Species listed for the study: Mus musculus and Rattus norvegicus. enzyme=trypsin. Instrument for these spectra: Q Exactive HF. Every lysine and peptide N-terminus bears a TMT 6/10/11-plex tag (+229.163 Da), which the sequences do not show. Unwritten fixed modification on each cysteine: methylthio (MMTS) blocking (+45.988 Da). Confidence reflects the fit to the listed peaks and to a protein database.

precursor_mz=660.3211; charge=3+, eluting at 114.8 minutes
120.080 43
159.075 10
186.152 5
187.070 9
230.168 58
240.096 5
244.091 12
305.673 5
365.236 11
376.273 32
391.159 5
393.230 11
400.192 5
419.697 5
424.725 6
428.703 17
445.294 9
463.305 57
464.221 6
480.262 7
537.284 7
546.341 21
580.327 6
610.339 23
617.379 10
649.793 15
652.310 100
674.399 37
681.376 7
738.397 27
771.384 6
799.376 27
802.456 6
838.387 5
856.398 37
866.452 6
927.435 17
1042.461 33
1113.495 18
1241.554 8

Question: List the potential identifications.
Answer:
- YSGDFGADAQGAM[+15.9949]SK | firm

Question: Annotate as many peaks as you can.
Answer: 120.080: F immonium, 159.075: int AD-CO, 187.070: int AD, 230.168: intact tag, 244.091: int GAD, 305.673: y3(2+), 365.236: a1, 376.273: y1, 391.159: int DFGA, 393.230: b1, 424.725: y6-H2O(2+), 445.294: y2-H2O, 463.305: y2, 480.262: b2, 537.284: b3, 546.341: y3-CH4SO, 610.339: y3, 617.379: y4-CH4SO, 652.310: b4, 674.399: y5-CH4SO, 681.376: y4, 738.397: y5, 771.384: a5, 799.376: b5, 802.456: y6-CH4SO, 838.387: b6-H2O, 856.398: b6, 866.452: y6, 927.435: b7, 1042.461: b8, 1113.495: b9, 1241.554: b10

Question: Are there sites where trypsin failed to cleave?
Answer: It has none.

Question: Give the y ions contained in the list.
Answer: y1, y2, y3, y4, y5 and y6.